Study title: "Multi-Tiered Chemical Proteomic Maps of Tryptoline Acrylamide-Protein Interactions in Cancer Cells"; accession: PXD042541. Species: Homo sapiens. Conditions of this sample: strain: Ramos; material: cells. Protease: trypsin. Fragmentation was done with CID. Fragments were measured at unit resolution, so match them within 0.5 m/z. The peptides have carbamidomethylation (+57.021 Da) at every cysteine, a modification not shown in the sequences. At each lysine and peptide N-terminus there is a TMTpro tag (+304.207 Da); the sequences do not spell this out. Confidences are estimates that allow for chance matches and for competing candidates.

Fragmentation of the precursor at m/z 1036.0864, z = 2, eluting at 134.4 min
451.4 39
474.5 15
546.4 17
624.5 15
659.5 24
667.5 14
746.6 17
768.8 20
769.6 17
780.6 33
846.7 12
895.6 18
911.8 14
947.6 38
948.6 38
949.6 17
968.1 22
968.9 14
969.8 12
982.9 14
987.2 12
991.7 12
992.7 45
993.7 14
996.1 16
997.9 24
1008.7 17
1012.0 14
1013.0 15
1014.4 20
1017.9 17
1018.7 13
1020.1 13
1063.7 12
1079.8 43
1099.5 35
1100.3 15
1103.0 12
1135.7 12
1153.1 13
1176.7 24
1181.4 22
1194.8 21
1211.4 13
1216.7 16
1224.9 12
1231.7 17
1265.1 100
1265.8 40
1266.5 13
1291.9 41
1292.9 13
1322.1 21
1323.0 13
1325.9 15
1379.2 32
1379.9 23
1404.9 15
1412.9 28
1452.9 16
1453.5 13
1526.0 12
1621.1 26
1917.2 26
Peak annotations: 451.4 -> y1, 667.5 -> y3, 780.6 -> y4, 895.6 -> y5, 1008.7 -> y6, 1079.8 -> y7, 1194.8 -> y8, 1325.9 -> y9, 1412.9 -> y10, 1526.0 -> y11, 546.4 -> b3, 659.5 -> b4, 746.6 -> b5, 992.7 -> b7, 1063.7 -> b8, 1176.7 -> b9, 1291.9 -> b10, 1404.9 -> b11, 991.7 -> y6-17, 846.7 -> y13-18(2+), 1621.1 -> b13 or y12-18, 993.7 -> b7 isotope, 1292.9 -> b10 isotope
Peptide call: GALLSMDALDLTDK, probability 0.99
Modifications: only the fixed ones
Elemental formula: C78[13C]14H157N17[15N]4O29S
Theoretical neutral mass: 2070.1528 Da
Explained intensity: 38%
Bond coverage: 10 of 13
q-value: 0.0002
Source protein: Apoptosis-associated speck-like protein containing a CARD (PYCARD, Q9ULZ3)
Position in protein: 42-55
Observed mass: 2070.158 Da